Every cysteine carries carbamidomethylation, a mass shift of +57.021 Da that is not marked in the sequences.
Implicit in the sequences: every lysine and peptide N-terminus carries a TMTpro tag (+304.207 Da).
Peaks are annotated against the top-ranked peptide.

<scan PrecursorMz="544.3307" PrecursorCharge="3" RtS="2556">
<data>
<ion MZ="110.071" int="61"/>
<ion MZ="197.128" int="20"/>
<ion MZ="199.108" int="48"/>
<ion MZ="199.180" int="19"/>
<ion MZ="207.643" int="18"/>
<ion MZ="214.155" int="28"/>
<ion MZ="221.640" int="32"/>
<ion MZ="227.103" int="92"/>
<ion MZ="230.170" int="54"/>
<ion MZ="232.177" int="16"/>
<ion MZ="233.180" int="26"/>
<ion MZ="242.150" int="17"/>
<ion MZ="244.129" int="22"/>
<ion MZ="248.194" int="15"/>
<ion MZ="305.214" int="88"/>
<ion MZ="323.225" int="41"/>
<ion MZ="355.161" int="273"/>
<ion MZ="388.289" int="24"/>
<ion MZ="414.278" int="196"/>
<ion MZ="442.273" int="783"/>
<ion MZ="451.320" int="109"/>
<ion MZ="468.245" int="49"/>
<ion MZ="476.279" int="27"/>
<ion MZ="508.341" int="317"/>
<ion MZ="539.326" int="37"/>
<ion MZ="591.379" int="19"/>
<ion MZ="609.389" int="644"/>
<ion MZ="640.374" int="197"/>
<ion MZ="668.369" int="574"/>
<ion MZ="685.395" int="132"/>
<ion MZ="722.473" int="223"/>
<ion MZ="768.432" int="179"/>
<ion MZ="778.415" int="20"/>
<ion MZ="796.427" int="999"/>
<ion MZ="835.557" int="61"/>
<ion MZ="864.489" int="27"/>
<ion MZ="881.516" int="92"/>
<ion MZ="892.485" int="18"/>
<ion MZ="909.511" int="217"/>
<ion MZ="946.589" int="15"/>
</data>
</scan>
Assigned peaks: 451.320 = y1 +K | 609.389 = y3 +AS | 722.473 = y4 +L | 835.557 = y5 +L | 442.273 = b1 +H | 221.640 = b1 2+ | 539.326 = b2 +P | 796.427 = b4 +QE | 909.511 = b5 +L | 591.379 = y3-H2O | 946.589 = y6-H2O | 778.415 = b4-H2O | 892.485 = b5-NH3 | 414.278 = a1 | 768.432 = a4 | 881.516 = a5 | 355.161 = int PQE | 468.245 = int PQEL | 110.071 = imm H | 305.214 = intact tag
Best hit: HPQELLASK (prob. 0.98)
Modified residues: only the fixed ones
Theoretical neutral mass: 1629.9699 Da
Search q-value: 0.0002
Protein: Carboxylic ester hydrolase (Ces2j, D3ZP14)
Location: 319-327
Precursor neutral mass: 1629.970 Da
Residues whose order the peaks leave open: Q3-E4, A7-S8

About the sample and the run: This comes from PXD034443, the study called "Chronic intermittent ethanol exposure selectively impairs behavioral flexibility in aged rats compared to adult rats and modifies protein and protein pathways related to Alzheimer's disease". The sample was sourced from Rattus norvegicus. Experimental condition: material: hippocampus; time: aged (70 weeks old at start); tmt mix: ethanol gavage and water gavage rats; fraction: 6. Proteins were digested with trypsin. Instrument of acquisition: Q Exactive HF.